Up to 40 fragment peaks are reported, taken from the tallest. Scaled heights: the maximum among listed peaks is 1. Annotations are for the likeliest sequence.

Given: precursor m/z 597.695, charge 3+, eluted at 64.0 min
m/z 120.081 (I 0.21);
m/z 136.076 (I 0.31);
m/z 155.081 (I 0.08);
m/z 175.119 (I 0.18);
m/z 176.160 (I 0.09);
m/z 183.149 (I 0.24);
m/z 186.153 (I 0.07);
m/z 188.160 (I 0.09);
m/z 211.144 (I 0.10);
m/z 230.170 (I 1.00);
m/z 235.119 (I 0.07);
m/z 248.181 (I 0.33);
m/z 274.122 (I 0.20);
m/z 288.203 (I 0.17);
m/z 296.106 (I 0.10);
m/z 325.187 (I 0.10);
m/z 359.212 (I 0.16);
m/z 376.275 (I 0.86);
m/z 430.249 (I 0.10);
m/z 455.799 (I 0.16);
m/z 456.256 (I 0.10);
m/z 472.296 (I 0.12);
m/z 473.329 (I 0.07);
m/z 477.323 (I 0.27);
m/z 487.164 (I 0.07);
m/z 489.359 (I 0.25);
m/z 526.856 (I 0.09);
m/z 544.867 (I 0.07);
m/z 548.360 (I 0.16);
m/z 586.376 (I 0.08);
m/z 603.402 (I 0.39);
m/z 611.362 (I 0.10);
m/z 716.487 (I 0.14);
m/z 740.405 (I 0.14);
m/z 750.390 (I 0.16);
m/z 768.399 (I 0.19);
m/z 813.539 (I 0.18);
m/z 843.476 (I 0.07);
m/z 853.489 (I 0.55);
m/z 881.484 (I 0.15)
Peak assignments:
376.275 y1
489.359 y2
603.402 y3
716.487 y4
813.539 y5
455.799 y6^2+
456.256 b4
768.399 b8
881.484 b9
586.376 y3-NH3
750.390 b8-H2O
740.405 a8
853.489 a9
325.187 int. PLN
230.170 whole tag
Assignment: IEGRPGASLPPLNLK[TMT6plex] - 99%
Monoisotopic mass: 1790.0617 Da; Share of listed intensity explained: 56%; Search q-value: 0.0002; Precursor neutral mass: 1790.063 Da; Residues the ladder does not order: I1-R4, P5-S8

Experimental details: The sample was taken from Mus musculus. Sample conditions: material: liver. Enzyme used for proteolysis: trypsin. Data were collected on Q Exactive HF.